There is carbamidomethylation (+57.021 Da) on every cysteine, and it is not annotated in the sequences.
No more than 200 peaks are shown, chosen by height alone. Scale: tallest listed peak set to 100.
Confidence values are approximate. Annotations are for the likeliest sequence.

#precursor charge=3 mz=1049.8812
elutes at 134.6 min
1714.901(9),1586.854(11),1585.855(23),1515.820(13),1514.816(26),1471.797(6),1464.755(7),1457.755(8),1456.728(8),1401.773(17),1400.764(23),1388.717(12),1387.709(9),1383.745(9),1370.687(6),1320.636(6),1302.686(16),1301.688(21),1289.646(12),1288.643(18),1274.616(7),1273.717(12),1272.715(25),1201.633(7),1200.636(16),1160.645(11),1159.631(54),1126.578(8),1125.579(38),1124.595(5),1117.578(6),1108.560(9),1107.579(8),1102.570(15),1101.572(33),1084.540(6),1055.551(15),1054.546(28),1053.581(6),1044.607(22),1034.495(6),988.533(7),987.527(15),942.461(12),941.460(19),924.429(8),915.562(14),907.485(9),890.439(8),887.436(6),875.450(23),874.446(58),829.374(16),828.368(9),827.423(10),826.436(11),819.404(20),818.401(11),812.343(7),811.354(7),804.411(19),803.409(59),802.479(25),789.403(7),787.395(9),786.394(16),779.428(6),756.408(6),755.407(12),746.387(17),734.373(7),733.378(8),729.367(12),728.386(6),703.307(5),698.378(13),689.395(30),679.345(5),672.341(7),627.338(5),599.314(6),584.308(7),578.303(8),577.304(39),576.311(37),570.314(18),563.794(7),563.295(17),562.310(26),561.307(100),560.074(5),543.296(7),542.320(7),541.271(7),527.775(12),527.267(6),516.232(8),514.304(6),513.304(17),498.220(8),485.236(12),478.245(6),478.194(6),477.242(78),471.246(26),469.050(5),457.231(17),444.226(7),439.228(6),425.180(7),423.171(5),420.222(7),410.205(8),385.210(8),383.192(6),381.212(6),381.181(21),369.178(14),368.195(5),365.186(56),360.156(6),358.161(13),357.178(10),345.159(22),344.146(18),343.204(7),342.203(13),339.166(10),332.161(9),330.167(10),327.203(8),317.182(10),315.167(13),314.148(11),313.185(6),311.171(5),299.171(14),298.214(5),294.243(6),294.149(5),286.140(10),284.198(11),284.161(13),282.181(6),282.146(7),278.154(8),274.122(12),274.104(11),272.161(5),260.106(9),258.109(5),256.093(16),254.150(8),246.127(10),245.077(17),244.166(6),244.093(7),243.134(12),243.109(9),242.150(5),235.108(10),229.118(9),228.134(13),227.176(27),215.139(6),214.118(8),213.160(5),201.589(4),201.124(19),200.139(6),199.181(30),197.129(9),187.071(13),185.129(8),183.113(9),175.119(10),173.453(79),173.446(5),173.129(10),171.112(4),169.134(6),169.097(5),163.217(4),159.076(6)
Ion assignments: 294.15: y2 +M(ox)K, 381.18: y3 +S, 577.30: y5 +PV, 819.40: y8 +GGQ, 410.21: y8^2, 890.44: y9 +A, 1117.58: y11 +NL, 227.18: b2 +LI, 342.20: b3 +D, 471.25: b4 +E, 570.31: b5 +V, 627.34: b6 +G, 698.38: b7 +A, 827.42: b8 +E, 941.46: b9 +N, 1054.55: b10 +I, 1125.58: b11 +A, 1288.64: b12 +Y, 1387.71: b13 +V, 317.18: y3-CH4SO, 513.30: y5-CH4SO, 755.41: y8-CH4SO, 924.43: b9-NH3, 1107.58: b11-H2O, 1108.56: b11-NH3, 1370.69: b13-NH3, 199.18: a2, 542.32: a5, 343.20: b3 13C, 514.30: y5-CH4SO 13C, 578.30: y5 13C, 756.41: y8-CH4SO 13C, 942.46: b9 13C, 1055.55: b10 13C, 1126.58: b11 13C, 1289.65: b12 13C, 1388.72: b13 13C
Best hit: LIDEVGAENIAYVCLAVTVNLAGGQPVSM(ox)K - probable
Theoretical neutral mass: 3146.5992 Da | Precursor mass error: +7.2 ppm | Intensity explained: 21% | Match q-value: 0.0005 | Organism: Fusobacterium nucleatum | Residues the ladder does not order: C14-V19, N20-L21, G23-Q25, P26-V27, M29-K30

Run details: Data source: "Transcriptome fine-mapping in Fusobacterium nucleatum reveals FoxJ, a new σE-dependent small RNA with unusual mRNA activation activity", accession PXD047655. Material from Fusobacterium nucleatum subsp. nucleatum ATCC 23726 was analysed. Sample conditions: strain: ATCC 23726; material: cells; genome: NZ_CP028109.1. Proteolysis was carried out with trypsin. Acquisition details: instrument Orbitrap Fusion, fragmentation HCD.